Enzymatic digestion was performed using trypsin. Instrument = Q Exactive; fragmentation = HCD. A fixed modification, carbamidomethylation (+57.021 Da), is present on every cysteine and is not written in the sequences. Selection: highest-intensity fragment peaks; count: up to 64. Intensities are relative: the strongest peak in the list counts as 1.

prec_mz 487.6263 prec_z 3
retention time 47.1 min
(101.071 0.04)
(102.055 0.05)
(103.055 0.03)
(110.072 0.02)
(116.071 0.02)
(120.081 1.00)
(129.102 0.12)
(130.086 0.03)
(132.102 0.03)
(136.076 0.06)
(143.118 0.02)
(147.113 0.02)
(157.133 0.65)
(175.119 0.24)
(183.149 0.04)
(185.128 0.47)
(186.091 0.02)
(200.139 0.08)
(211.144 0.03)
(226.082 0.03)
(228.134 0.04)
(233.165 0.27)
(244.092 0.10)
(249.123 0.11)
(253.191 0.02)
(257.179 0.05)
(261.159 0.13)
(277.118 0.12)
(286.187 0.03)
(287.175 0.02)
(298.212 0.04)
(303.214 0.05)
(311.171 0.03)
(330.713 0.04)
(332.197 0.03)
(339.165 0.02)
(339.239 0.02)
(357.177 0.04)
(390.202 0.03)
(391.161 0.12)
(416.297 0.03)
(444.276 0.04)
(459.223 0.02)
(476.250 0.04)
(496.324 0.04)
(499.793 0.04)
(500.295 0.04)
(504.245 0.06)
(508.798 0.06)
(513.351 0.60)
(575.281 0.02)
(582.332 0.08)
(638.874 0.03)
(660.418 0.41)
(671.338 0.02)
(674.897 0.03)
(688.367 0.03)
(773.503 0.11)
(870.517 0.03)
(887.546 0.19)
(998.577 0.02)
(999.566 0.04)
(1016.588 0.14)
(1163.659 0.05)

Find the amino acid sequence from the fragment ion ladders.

Precursor at m/z 487.6263 and 3+, hence neutral mass 1459.857 Da.

y ladder as read from the C-terminus, with water plus a proton (19.018) as the base:
y1 175.119: +156.101 = R
y2 303.214: +128.095 = K
y3 416.297: +113.083 = L/I
y4 513.351: +97.054 = P
y5 660.418: +147.067 = F
y6 773.503: +113.085 = L/I
y7 887.546: +114.043 = N
y8 1016.588: +129.042 = E
y9 1163.659: +147.071 = F
Delta (MH+ - last y): 297.21 = a gap, not read here

Reading from the N-terminal end, the b series starts at a proton (1.007):
b2 185.128: +184.121 = a gap consistent with A + L/I
b3 298.212: +113.084 = L/I
b(n) 688.367: +390.155 = a gap, not read here

Together the steps give [gap 184.121]LFENLFPLKR, with each open stretch written as its mass. L is written for L/I.

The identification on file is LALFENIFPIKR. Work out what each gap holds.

184.121: LA, 184.121 by calculation
Total: 1459.855 Da calculated, 1459.857 Da from the precursor.

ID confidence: almost certain
Fragment ions: 102.055: Imm-E, 120.081: Imm-F, 157.133: a2, 175.119: y1, 183.149: PI-CO internal, 185.128: b2, 200.139: y3-NH3^2, 211.144: PI internal, 226.082: EN-H2O internal, 228.134: NI internal, 233.165: LF-CO internal, 244.092: EN internal, 249.123: FE-CO internal, 257.179: y4^2, 261.159: LF internal, 277.118: FE internal, 286.187: y2-NH3, 298.212: b3, 303.214: y2, 330.713: y5^2, 332.197: ALF internal, 339.165: ENI-H2O internal, 339.239: PIK internal, 357.177: ENI internal, 390.202: LFE internal, 391.161: FEN internal, 416.297: y3, 444.276: y7^2, 496.324: y4-NH3, 499.793: y8-H2O^2, 500.295: y8-H2O^2 13C, 504.245: LFEN internal, 508.798: y8^2, 513.351: y4, 582.332: y9^2, 638.874: y10^2, 660.418: y5, 671.338: b6-NH3, 688.367: b6, 773.503: y6, 870.517: y7-NH3, 887.546: y7, 998.577: y8-H2O, 999.566: y8-NH3, 1016.588: y8, 1163.659: y9